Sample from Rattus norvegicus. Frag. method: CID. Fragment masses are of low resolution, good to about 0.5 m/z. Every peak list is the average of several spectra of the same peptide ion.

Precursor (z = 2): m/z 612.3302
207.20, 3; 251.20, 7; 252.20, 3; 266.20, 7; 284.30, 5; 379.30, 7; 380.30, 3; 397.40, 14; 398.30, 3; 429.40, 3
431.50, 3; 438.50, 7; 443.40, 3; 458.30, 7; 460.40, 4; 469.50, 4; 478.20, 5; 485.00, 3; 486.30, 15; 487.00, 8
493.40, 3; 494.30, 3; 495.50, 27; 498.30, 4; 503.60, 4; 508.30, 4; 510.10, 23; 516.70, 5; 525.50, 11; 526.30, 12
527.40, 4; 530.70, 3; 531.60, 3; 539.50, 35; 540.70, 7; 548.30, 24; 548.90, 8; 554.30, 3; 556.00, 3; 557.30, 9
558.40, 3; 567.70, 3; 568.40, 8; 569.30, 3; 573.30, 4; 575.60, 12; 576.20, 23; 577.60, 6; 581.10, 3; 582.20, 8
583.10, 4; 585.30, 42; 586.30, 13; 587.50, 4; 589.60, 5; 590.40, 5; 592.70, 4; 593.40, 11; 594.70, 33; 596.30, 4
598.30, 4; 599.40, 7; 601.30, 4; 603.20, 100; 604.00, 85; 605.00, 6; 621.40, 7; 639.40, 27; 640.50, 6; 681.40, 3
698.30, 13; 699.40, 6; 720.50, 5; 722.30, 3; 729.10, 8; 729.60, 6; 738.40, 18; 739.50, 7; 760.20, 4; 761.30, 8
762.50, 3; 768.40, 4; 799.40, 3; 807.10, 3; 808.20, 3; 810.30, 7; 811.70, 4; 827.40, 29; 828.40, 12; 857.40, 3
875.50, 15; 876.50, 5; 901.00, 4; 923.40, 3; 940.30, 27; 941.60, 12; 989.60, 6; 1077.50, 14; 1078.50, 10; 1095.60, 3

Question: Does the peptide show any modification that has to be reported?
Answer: No, nothing to report.

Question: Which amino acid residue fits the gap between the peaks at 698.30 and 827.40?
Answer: Observed 129.10, residue mass 129.04, matched to glutamate (E).

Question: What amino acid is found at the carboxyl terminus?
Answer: K = lysine.

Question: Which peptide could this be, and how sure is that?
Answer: AYNHVLEIHK
P(correct): 99%

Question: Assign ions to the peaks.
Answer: 207.20 -> a_2, 266.20 -> y_2-H2O, 397.40 -> y_3, 398.30 -> y_3 isotope, 458.30 -> a_4, 486.30 -> b_4, 495.50 -> y_8++, 508.30 -> y_4-H2O, 526.30 -> y_4, 527.40 -> y_4 isotope, 539.50 -> b_9++, 557.30 -> a_5, 585.30 -> b_5, 586.30 -> b_5 isotope, 603.20 -> parent-H2O++, 621.40 -> y_5-H2O, 639.40 -> y_5, 640.50 -> y_5 isotope, 681.40 -> b_6-NH3, 698.30 -> b_6, 699.40 -> b_6 isotope, 720.50 -> y_6-H2O, 738.40 -> y_6, 739.50 -> y_6 isotope, 827.40 -> b_7, 828.40 -> b_7 isotope, 875.50 -> y_7, 876.50 -> y_7 isotope, 989.60 -> y_8, 1077.50 -> b_9, 1078.50 -> b_9 isotope

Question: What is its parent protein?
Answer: Alanine--glyoxylate aminotransferase 2, mitochondrial (Agxt2, Q64565), residues 60 to 69.

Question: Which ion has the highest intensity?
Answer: Assignment for m/z 603.20: parent-H2O++, i.e. the whole peptide after loss of water.